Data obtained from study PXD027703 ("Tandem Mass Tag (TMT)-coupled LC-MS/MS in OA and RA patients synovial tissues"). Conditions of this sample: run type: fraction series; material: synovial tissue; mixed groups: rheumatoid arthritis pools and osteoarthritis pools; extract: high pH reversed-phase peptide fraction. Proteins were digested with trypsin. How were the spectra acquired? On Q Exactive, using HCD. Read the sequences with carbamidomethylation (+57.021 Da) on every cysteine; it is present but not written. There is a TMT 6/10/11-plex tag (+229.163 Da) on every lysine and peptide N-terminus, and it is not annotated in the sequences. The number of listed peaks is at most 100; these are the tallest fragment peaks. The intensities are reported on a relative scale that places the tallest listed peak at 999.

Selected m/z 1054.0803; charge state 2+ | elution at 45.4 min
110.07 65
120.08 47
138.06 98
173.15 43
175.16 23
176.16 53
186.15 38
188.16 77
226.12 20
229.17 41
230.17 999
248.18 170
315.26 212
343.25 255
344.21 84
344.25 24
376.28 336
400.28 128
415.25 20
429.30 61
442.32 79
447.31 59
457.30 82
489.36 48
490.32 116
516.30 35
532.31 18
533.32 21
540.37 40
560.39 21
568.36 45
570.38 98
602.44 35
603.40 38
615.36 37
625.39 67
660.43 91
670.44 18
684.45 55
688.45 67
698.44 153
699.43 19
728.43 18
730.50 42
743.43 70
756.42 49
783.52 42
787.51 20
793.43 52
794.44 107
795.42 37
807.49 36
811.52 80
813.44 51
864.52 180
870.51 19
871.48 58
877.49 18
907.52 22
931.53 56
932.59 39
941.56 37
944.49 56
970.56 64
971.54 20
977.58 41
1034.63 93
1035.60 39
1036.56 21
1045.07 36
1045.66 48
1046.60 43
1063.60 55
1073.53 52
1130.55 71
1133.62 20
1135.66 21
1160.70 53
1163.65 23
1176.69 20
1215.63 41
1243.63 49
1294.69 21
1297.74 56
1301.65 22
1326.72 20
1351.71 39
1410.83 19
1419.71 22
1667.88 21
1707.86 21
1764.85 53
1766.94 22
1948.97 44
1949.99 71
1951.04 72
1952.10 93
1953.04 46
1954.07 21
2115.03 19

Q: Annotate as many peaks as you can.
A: [(376.28, "y1"), (490.32, "y2"), (603.40, "y3"), (660.43, "y4"), (807.49, "y5"), (864.52, "y6"), (977.58, "y7"), (1034.63, "y8"), (1163.65, "y9"), (1294.69, "y10"), (1351.71, "y11"), (1707.86, "y15"), (343.25, "b1"), (400.28, "b2"), (568.36, "b4"), (625.39, "b5"), (756.42, "b6"), (813.44, "b7"), (944.49, "b8"), (1073.53, "b9"), (1130.55, "b10"), (1243.63, "b11"), (315.26, "a1"), (540.37, "a4"), (728.43, "a6"), (1215.63, "a11"), (1045.07, "prec-H2O++"), (226.12, "int(GPA)"), (120.08, "Imm-F"), (230.17, "tag ion")]

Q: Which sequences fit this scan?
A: IGPAGMGMEGIGFGINK
Estimated confidence: confident

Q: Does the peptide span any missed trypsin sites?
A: Count: 0.

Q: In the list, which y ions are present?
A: y1, y2, y3, y4, y5, y6, y7, y8, y9, y10, y11 and y15.